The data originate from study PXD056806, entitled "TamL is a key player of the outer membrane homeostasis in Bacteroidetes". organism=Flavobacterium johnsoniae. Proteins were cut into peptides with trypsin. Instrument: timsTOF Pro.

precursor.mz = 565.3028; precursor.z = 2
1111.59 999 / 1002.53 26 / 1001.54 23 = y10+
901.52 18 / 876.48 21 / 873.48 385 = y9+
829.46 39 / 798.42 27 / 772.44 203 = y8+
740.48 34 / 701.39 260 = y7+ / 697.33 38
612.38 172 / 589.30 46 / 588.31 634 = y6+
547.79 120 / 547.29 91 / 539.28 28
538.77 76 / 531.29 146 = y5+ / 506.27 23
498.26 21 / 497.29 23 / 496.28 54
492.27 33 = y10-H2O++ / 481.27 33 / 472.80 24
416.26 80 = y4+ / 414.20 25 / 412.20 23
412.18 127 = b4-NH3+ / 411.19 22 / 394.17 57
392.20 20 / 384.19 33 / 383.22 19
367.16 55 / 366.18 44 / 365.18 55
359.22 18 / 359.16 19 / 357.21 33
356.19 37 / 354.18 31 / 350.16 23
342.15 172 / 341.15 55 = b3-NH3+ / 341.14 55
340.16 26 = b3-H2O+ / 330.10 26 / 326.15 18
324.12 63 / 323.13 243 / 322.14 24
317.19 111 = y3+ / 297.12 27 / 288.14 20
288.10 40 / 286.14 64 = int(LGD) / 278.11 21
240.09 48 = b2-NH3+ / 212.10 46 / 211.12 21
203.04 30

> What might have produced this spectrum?
QQTALGDVAAR
Est. probability: 99%
Other contenders: none close